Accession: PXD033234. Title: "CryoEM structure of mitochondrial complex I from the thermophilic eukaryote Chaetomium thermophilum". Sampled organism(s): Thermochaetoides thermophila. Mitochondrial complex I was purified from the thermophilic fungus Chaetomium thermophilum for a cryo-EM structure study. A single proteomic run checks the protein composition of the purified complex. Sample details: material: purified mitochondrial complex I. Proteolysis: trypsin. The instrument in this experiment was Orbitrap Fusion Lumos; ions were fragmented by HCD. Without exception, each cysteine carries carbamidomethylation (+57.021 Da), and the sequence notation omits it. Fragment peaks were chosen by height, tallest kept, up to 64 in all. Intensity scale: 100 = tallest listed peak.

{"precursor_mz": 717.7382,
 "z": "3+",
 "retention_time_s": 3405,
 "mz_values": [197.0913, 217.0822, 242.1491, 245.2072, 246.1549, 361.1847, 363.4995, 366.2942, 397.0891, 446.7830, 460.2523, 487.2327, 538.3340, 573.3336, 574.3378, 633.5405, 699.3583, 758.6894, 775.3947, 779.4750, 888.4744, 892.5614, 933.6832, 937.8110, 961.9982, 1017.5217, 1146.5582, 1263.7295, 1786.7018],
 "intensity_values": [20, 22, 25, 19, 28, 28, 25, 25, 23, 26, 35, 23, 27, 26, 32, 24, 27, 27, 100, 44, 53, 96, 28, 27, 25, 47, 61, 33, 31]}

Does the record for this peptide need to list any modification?
Nope.

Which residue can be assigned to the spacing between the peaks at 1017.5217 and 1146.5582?
Observed 129.0365, residue mass 129.0426, matched to glutamate (E).

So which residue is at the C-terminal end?
R, arginine.

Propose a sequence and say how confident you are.
- AGLIKPQALIEELSDLVADR (high, 99%)

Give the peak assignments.
b(3) 242.1491
y(3) 361.1847
b(9)^2+ 446.7830
y(4) 460.2523
y(5) 573.3336
y(7) 775.3947
b(8) 779.4750
y(8) 888.4744
b(9) 892.5614
y(9) 1017.5217
y(10) 1146.5582
b(12) 1263.7295

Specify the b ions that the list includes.
b3, b8, b9 and b12.

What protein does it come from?
Acetolactate synthase (CTHT_0031330, G0S4K5, Chaetomium thermophilum), residues 476 to 495.

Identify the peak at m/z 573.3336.
That peak, m/z 573.3336, is y(5): the last 5 residues (LVADR), charge 1+.